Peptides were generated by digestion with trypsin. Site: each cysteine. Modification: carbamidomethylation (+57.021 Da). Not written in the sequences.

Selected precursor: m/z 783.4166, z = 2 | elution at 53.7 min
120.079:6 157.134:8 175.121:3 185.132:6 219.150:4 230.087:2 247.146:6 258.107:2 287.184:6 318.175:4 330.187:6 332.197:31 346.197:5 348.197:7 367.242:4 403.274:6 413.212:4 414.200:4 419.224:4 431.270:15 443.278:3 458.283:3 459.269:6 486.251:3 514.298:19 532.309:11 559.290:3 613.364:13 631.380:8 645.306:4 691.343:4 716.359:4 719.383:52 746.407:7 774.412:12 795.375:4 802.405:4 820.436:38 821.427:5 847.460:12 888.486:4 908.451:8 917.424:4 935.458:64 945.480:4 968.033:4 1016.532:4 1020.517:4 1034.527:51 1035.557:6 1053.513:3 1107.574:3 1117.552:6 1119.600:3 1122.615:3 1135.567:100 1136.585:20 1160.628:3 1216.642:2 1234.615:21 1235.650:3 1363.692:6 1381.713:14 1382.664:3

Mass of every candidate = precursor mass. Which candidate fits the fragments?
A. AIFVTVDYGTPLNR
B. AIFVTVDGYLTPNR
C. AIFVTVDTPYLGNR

C fits best. Number of matched b and y ions: 12 for A, 12 for B and 16 for C.

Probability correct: 99%
Identified fragments: immonium F 120.079 | a2 157.134 | y1 175.121 | b2 185.132 | int(FV-CO) 219.150 | int(FV) 247.146 | b3 332.197 | a4 403.274 | b4 431.270 | y4 459.269 | b5-H2O 514.298 | b5 532.309 | y10-H2O++ 559.290 | b6-H2O 613.364 | b6 631.380 | y6 719.383 | b7 746.407 | precursor-H2O++ 774.412 | y7 820.436 | b8 847.460 | y8 935.458 | y9-H2O 1016.532 | y9 1034.527 | b10 1107.574 | y10-H2O 1117.552 | y10 1135.567 | y11-H2O 1216.642 | y12-H2O 1363.692 | y12 1381.713